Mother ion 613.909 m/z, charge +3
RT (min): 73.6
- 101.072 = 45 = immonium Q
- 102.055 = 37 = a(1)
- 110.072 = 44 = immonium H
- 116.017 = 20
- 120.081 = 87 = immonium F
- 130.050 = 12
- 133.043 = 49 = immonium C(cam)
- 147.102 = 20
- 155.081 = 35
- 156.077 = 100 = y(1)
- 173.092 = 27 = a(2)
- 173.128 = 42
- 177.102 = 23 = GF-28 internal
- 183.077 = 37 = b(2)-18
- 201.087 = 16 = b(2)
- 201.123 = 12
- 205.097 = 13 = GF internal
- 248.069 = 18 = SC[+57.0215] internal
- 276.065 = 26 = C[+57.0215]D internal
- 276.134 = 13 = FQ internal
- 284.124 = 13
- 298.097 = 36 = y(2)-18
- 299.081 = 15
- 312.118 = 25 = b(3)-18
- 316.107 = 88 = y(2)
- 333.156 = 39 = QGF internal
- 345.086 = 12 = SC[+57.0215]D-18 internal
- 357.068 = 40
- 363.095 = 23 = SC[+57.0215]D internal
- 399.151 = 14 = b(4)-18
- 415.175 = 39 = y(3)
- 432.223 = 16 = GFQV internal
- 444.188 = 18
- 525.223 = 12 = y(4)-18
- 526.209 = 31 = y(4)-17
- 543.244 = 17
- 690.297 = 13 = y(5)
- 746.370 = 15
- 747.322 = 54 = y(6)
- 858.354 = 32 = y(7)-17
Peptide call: EAESC[+57.0215]DC[+57.0215]LQGFQVC[+57.0215]H
Chance of being right: 99%
PTMs: carbamidomethylation on C5, carbamidomethylation on C7 and carbamidomethylation on C14 | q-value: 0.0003 | From protein: Tubulin beta-1/beta-2 chain (TUBB1, P04690) | Location: 123-137 | Measured neutral mass: 1838.705 Da | Stretches of unproven order: E1-A2, E3-Q9, F11-Q12

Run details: Taxon: Chlamydomonas reinhardtii. Experimental condition: strain: 21gr (CC-1690, mt+); genotype: wild type; material: cilia. The protease here was trypsin. Instrument used: Q Exactive HF. Fragmentation used: HCD.